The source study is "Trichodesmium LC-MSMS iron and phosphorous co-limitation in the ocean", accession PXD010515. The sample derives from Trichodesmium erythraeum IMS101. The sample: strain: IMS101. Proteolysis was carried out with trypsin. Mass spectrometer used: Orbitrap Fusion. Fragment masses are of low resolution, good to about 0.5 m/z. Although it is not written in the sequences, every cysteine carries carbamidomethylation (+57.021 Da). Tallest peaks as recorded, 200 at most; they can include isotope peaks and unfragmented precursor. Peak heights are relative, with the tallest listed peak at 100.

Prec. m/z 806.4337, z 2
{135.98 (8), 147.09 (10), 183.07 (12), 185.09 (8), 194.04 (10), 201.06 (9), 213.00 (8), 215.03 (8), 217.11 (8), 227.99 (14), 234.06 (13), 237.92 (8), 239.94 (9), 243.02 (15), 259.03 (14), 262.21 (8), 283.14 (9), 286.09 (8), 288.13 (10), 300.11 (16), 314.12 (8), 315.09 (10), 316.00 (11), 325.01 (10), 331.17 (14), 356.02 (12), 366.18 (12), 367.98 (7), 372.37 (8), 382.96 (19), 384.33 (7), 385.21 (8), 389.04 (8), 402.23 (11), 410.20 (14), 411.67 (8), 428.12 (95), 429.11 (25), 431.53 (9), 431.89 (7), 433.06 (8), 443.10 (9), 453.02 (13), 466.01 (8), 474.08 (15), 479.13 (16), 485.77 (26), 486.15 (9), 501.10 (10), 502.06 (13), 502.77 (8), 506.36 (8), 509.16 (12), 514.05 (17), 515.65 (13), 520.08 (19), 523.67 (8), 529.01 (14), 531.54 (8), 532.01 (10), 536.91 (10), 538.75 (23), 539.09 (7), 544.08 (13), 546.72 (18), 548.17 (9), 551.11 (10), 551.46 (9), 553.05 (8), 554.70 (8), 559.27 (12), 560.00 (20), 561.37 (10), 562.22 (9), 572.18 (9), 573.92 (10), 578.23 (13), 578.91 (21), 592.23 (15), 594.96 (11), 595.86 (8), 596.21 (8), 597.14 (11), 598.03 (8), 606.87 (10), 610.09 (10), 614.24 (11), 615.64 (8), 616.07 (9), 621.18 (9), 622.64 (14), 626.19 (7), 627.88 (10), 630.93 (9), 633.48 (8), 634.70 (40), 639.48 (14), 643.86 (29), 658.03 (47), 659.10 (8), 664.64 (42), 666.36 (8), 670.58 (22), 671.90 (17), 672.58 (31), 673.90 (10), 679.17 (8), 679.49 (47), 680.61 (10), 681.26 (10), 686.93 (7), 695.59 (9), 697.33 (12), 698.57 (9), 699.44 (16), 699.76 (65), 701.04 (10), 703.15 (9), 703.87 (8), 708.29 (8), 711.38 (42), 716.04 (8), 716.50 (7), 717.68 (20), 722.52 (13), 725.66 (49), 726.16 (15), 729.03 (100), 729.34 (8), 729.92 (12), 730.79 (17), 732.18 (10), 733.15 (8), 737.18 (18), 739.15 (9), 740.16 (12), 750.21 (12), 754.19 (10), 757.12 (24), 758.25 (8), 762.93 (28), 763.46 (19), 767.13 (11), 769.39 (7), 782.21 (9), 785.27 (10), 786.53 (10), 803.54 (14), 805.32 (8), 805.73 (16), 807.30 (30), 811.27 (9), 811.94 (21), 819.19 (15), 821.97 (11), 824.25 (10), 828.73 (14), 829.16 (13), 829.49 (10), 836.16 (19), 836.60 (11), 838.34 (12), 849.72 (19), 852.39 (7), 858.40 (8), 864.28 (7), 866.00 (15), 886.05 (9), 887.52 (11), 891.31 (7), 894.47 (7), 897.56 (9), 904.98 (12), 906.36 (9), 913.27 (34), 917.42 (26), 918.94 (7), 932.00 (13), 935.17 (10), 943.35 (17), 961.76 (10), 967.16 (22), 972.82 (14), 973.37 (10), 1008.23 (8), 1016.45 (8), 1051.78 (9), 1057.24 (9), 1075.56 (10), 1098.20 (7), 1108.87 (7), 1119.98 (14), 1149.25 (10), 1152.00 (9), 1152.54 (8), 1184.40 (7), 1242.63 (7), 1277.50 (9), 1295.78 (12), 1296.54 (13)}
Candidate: AGVSISVDDLQVPPSK [90%]
Chemical formula: C70H118N18O25
Theoretical neutral mass: 1610.8516 Da
Precursor error: +0.8 ppm
Explained intensity: 12%
Organism: Trichodesmium erythraeum
Fragment ions: y1 (147.09) | b3 (227.99) | y2 (234.06) | y3-NH3 (314.12) | b4 (315.09) | y3 (331.17) | b5-H2O or y4-H2O (410.20) | y4 or b5 (428.12) | b7 (614.24) | b8-H2O (711.38) | b8 (729.03)